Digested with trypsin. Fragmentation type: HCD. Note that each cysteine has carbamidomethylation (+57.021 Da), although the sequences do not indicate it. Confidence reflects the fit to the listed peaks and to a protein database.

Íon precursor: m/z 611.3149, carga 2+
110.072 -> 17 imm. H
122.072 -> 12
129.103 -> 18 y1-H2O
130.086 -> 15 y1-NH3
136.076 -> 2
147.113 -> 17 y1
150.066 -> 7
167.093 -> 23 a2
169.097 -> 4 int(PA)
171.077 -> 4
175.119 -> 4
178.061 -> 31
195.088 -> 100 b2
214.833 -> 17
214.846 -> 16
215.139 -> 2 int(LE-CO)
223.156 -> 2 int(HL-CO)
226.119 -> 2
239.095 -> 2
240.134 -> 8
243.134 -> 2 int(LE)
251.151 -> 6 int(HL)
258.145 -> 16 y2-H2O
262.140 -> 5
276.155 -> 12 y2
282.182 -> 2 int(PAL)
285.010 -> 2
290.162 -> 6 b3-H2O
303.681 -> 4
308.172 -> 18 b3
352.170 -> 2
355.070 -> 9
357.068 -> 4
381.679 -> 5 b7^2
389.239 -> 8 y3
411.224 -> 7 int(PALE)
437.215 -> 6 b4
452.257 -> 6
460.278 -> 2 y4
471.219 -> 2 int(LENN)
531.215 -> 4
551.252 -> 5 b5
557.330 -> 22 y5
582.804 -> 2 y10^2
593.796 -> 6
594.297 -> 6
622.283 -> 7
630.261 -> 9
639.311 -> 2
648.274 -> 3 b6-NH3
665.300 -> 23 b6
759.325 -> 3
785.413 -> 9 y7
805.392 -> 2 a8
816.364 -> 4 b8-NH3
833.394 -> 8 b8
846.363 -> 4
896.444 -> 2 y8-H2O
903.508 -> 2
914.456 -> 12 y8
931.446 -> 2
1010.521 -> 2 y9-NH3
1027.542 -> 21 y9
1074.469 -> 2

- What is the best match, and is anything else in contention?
  * GHLENNPALEK, probability 99%

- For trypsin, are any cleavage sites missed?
  Zero missed sites.

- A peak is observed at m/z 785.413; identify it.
  The peak at m/z 785.413 comes from y7, that is, the last 7 residues (NNPALEK), charge 1+.

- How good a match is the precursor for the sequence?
  Theoretical m/z = 611.3148, thus error = +0.2 ppm.